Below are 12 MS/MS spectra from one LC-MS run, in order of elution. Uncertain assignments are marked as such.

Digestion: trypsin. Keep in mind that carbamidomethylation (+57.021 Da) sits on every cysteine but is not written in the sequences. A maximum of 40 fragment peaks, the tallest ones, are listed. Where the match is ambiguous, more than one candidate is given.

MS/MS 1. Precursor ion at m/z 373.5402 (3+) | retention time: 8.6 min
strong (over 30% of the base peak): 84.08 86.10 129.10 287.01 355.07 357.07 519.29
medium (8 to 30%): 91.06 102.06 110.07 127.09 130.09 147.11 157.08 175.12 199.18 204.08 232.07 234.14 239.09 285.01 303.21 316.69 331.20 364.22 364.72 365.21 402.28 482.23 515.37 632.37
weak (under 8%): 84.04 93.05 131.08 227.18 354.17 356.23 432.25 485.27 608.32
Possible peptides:
1. KAGVETTTPSK (probable, 90%)
Modifications: none
Precursor mass error: +0.8 ppm
Backbone bonds with an ion: 6 of 10
Fragment annotation: y1 +K at 147.11, y2 +S at 234.14, y3 +P at 331.20, y4 +T at 432.25, b4 at 356.23, b5 +E at 485.27, y1-H2O at 129.10, y1-NH3 at 130.09, imm E-H2O at 84.04, imm K-NH3 at 84.08, imm E at 102.06

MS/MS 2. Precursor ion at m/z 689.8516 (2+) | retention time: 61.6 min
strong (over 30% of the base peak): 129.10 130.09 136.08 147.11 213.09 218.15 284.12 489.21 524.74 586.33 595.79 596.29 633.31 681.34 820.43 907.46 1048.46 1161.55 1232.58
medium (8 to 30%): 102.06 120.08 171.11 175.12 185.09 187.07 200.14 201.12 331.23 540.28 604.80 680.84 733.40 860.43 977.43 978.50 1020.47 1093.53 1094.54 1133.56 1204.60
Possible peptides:
1. LGENNAELNALAK plus a sodium ion in place of a proton (+21.982 Da), site not determined (probable, 90%)
Fragment annotation: y1 +K at 147.11, y2 +A at 218.15, y3 +L at 331.23, y10 2+ at 540.28, y11 2+ +E at 604.80, y12 2+ +G at 633.31, b2 +LG at 171.11, b9 at 977.43, b10 +A at 1048.46, b11 +L at 1161.55, b12 +A at 1232.58, y1-H2O at 129.10, y1-NH3 at 130.09, y2-H2O at 200.14, y2-NH3 at 201.12, y11-H2O 2+ at 595.79, a10 at 1020.47, a11 at 1133.56, a12 at 1204.60, prec-H2O 2+ at 680.84, prec-NH3 2+ at 681.34, internal GE at 187.07, imm E at 102.06

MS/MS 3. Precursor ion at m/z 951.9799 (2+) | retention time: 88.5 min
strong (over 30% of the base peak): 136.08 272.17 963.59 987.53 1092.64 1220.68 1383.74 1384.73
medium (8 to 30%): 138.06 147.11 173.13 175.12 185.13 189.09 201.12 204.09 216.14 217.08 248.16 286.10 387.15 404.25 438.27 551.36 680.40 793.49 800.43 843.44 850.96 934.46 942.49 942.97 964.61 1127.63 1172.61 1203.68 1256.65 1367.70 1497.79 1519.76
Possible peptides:
1. DTSTNYQEGLLELYKK at M+1 (confident, 99%)
Modifications: none
Backbone bonds with an ion: 11 of 15
Fragment annotation: y1 +K at 147.11, y3 +YK at 438.27, y4 +L at 551.36, y5 +E at 680.40, y6 +L at 793.49, y8 +GL at 963.59, y9 +E at 1092.64, y10 +Q at 1220.68, y11 +Y at 1383.74, y12 +N at 1497.79, y14 2+ +ST at 843.44, b2 +DT at 217.08, y10-NH3 at 1203.68, b3-H2O at 286.10, b4-H2O at 387.15, a2 at 189.09, prec-NH3 2+ at 942.97, imm Y at 136.08

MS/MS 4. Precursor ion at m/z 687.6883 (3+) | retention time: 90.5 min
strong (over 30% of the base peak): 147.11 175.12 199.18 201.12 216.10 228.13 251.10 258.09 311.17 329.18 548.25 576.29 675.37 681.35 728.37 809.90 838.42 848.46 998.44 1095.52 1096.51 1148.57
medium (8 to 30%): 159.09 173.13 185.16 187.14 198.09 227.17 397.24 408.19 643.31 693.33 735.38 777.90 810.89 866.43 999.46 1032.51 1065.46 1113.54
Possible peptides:
1. QSLIYGIGDQHLDIVM[Oxidation]NK at M+1 (confident, 99%)
Modifications: oxidation on M16
Backbone bonds with an ion: 9 of 17
Fragment annotation: y1 +K at 147.11, y3 +M[Oxidation]N at 408.19, y6 +DIV at 735.38, y7 +L at 848.46, y11 2+ at 643.31, y13 2+ +GI at 728.37, y14 2+ +Y at 809.90, y15 2+ +I at 866.43, b2 +QS at 216.10, b3 +L at 329.18, y14-CH4SO 2+ at 777.90, b2-H2O at 198.09, b3-H2O at 311.17, prec-H2O 3+ at 681.35, internal GIG at 228.13

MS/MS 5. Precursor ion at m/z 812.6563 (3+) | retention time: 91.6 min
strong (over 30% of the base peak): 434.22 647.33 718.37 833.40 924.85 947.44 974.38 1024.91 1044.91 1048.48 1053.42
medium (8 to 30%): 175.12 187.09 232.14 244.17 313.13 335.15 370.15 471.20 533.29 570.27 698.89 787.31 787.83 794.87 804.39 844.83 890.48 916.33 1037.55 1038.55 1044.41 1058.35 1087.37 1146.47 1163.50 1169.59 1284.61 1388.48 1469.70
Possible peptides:
1. GSWGTVCDDSWDTNDANVVCR and a sodium ion in place of a proton (+21.982 Da), position not fixed by the fragments (probable, 90%)
Fragment annotation: y1 +R at 175.12, y2 +C at 335.15, y3 +V at 434.22, y4 +V at 533.29, y5 +N at 647.33, y6 +A at 718.37, y7 +D at 833.40, y8 +N at 947.44, y9 +T at 1048.48, y10 +D at 1163.50, y13 2+ +D[Cation:Na]SW at 787.31, y14 2+ +D at 844.83, y15 2+ +C at 924.85, y16 2+ +V at 974.38, y17 2+ +T at 1024.91, y18 2+ +G at 1053.42, y19 2+ +W at 1146.47, b10 at 1087.37, b12 +WD at 1388.48, y15-NH3 2+ at 916.33, y18-H2O 2+ at 1044.41, y18-NH3 2+ at 1044.91, b3-H2O at 313.13, b4-H2O at 370.15, b5-H2O at 471.20, b6-H2O at 570.27

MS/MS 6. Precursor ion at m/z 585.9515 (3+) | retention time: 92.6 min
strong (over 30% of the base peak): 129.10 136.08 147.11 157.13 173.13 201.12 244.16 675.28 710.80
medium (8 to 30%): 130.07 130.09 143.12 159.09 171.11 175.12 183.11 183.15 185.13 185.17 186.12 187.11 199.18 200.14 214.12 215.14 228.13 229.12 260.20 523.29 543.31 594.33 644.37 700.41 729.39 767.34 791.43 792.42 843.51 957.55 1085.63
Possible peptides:
1. EVDMVDKM[Oxidation]FSEIAPK at M+1 (possible, 45%)
2. EVDM[Oxidation]VDKMFSEIAPK at M+1 (possible, 40%)
The peaks do not settle the modification site.
Fragment annotation, assuming the first: y1 +K at 147.11, y2 +P at 244.16, y6 at 644.37, y7 +F at 791.43, b2 +EV at 229.12, y1-H2O at 129.10, y1-NH3 at 130.09, a2 at 201.12

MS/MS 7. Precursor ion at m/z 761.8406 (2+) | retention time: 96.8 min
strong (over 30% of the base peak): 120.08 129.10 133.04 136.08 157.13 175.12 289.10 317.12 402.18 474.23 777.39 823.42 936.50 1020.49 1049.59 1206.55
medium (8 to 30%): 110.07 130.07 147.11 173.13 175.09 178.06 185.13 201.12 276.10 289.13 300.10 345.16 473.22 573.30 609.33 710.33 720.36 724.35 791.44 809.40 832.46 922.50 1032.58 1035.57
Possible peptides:
1. NW[Oxidation]GEGWGFVPSDR (likely, 75%)
Fragment annotation: y1 +R at 175.12, y4 +PSD at 474.23, y5 +V at 573.30, y6 +F at 720.36, y7 +G at 777.39, y9 +GW at 1020.49, y11 +GE at 1206.55, b2 +NW[Oxidation] at 317.12, b2-NH3 at 300.10, a2 at 289.13, imm F at 120.08

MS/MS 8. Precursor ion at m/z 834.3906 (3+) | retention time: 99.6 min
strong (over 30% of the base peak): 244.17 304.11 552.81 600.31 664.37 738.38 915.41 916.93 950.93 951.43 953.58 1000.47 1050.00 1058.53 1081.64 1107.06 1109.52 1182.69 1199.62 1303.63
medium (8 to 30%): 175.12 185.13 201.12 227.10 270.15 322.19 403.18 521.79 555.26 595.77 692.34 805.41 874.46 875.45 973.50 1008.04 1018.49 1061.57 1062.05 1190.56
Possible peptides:
1. TSDVVVAGEFDQGSDEENIQVLK + a sodium ion in place of a proton (+21.982 Da) (site open) (possible, 40%)
Fragment annotation: y4 2+ at 244.17, y16 2+ at 915.41, y17 2+ +A at 950.93, y18 2+ +V at 1000.47, y19 2+ +V at 1050.00, b3 +TSD at 304.11, b4 +V at 403.18, y17 2+ M+1 at 951.43

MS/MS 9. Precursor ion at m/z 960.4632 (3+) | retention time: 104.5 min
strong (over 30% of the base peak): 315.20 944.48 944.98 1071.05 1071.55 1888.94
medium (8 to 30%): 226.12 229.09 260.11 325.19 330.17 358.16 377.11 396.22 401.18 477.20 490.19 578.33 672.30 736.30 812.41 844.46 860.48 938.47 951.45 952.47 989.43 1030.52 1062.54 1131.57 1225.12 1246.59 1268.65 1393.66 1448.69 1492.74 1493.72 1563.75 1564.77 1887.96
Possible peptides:
1. VCSELM[Oxidation]PGVPQVAVFDTAFHQTMPAK at M+3 (probable, 85%)
Modifications: oxidation on M6
Backbone bonds with an ion: 11 of 25
Fragment annotation: y3 +PAK at 315.20, y7 at 812.41, y9 +AF at 1030.52, y10 +T at 1131.57, y11 +D at 1246.59, y12 +F at 1393.66, y13 +V at 1492.74, y14 +A at 1563.75, y17 +PQV at 1887.96, y17 2+ at 944.48, y20 2+ +PGV at 1071.05, b2 +VC at 260.11, b6 at 736.30, b9 +PGV at 989.43, y20-NH3 2+ at 1062.54, b6-CH4SO at 672.30, internal VPQ at 325.19, internal SEL at 330.17, internal CSE at 377.11, internal PQVA at 396.22, internal M[Oxidation]PGV at 401.18, internal SELM[Oxidation] at 477.20, internal CSEL at 490.19, internal PGVPQV at 578.33, y17 2+ M+1 at 944.98, y20 2+ M+1 at 1071.55

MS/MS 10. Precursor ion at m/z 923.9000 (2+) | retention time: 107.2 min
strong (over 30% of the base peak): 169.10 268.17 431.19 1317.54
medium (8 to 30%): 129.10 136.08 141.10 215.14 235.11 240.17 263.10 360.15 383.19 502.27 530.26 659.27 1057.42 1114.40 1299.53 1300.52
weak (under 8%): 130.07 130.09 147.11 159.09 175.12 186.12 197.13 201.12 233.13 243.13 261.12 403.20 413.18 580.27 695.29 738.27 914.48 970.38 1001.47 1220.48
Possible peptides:
1. DFPAVPYSGW[Dioxidation]DFNDGK (probable, 85%)
Modifications: dioxidation on W10
Precursor mass error: +0.5 ppm
Backbone bonds with an ion: 10 of 15
Fragment annotation: y1 +K at 147.11, y5 at 580.27, y6 +D at 695.29, y8 +GW[Dioxidation] at 970.38, y9 +S at 1057.42, y10 +Y at 1220.48, y11 +P at 1317.54, y11 2+ at 659.27, b2 +DF at 263.10, b3 +P at 360.15, b4 +A at 431.19, b5 +V at 530.26, y1-H2O at 129.10, y1-NH3 at 130.09, y2-H2O at 186.12, y11-H2O at 1299.53, y11-NH3 at 1300.52, b4-H2O at 413.18, a2 at 235.11, a4 at 403.20, a5 at 502.27, internal PA-CO at 141.10, internal PA at 169.10, internal VP at 197.13, internal PY-CO at 233.13, internal PY at 261.12, internal PAV at 268.17, internal PYSGW[Dioxidation]D at 738.27, imm Y at 136.08, imm W at 159.09

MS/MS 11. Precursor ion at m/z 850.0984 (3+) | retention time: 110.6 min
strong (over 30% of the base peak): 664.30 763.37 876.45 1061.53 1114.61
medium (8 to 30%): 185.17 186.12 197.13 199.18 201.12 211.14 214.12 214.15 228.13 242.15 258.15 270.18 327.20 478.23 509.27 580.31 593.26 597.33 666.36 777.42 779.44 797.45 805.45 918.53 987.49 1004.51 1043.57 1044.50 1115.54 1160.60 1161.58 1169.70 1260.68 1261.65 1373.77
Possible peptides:
1. QIANVASISASDETVGQLVADAMEK at M+1 (confident, 99%)
Modifications: none
Backbone bonds with an ion: 12 of 24
Fragment annotation: y4 at 478.23, y5 +D at 593.26, y6 +A at 664.30, y7 +V at 763.37, y8 +L at 876.45, y9 +Q at 1004.51, y10 +G at 1061.53, y11 +V at 1160.60, y12 +T at 1261.65, b2 +QI at 242.15, b6 at 597.33, b8 +SI at 797.45, y2-H2O at 258.15, y9-NH3 at 987.49, y10-NH3 at 1044.50, b5-NH3 at 509.27, b6-NH3 at 580.31, b7-H2O at 666.36, b8-H2O at 779.44, a2 at 214.15, internal NV-CO at 186.12, internal SI at 201.12, internal NV at 214.12

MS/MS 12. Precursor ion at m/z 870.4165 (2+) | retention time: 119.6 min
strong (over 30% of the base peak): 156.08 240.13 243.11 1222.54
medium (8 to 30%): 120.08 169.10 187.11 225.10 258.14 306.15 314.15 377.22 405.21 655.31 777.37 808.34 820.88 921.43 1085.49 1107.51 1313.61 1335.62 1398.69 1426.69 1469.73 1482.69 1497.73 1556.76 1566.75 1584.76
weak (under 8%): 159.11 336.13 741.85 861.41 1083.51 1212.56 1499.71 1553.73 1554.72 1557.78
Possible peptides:
1. VSAFIDWIEETIASH + a sodium ion in place of a proton (+21.982 Da) (site open) (probable, 90%)
Fragment annotation: y1 +H at 156.08, y2 +S at 243.11, y3 +A at 314.15, y7 at 808.34, y8 +I at 921.43, y9 +W at 1107.51, y10 +D at 1222.54, y11 +I at 1335.62, y12 +F at 1482.69, y12 2+ at 741.85, y13 +A at 1553.73, y13 2+ at 777.37, y14 2+ +S at 820.88, b2 +VS at 187.11, b3 +A at 258.14, b4 +F at 405.21, b9 at 1083.51, b10 +E at 1212.56, b11 +T at 1313.61, b12 +I at 1426.69, b13 +A at 1497.73, b14 +S at 1584.76, y2-H2O at 225.10, b2-H2O at 169.10, b3-H2O at 240.13, b14-H2O at 1566.75, a2 at 159.11, a4 at 377.22, a12 at 1398.69, a13 at 1469.73, a14 at 1556.76, prec-H2O 2+ at 861.41, internal SAF at 306.15, imm F at 120.08